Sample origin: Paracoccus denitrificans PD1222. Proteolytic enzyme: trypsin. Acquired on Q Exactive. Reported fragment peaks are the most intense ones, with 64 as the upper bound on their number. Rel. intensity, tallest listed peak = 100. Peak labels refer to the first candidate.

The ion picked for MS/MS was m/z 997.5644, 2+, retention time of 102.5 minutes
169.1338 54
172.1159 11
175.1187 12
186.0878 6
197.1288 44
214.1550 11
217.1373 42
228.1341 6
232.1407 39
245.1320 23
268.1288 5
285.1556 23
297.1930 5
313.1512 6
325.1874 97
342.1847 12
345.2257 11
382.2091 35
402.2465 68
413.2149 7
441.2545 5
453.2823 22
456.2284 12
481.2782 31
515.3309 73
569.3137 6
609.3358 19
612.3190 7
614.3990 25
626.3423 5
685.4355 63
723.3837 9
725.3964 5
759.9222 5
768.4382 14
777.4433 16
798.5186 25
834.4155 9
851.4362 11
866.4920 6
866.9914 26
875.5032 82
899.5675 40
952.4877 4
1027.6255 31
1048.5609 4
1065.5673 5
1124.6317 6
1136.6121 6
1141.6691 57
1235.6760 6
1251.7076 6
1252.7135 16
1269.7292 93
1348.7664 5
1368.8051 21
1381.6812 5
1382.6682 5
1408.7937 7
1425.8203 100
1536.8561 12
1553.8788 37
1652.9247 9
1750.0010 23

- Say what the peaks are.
  175.1187 = y1 +R | 232.1407 = y2 +G | 345.2257 = y3 +L | 402.2465 = y4 +G | 515.3309 = y5 +L | 614.3990 = y6 +V | 685.4355 = y7 +A | 798.5186 = y8 +I | 899.5675 = y9 +T | 1027.6255 = y10 +Q | 1141.6691 = y11 +N | 1269.7292 = y12 +Q | 1368.8051 = y13 +V | 1425.8203 = y14 +G | 1553.8788 = y15 +Q | 777.4433 = y15²⁺ | 1750.0010 = y17 +PV | 875.5032 = y17²⁺ | 245.1320 = b2 +MI | 342.1847 = b3 +P | 441.2545 = b4 +V | 569.3137 = b5 +Q | 725.3964 = b7 +GV | 1251.7076 = y12-H2O | 1252.7135 = y12-NH3 | 1408.7937 = y14-NH3 | 1536.8561 = y15-NH3 | 768.4382 = y15-H2O²⁺ | 866.4920 = y17-H2O²⁺ | 866.9914 = y17-NH3²⁺ | 217.1373 = a2 | 169.1338 = int. PV-CO | 186.0878 = int. QG | 197.1288 = int. PV | 228.1341 = int. VQ | 285.1556 = int. VQG | 325.1874 = int. PVQ | 382.2091 = int. PVQG | 413.2149 = int. QGVQ | 481.2782 = int. PVQGV | 609.3358 = int. PVQGVQ

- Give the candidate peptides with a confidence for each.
  - MIPVQGVQNQTIAVLGLGR 99%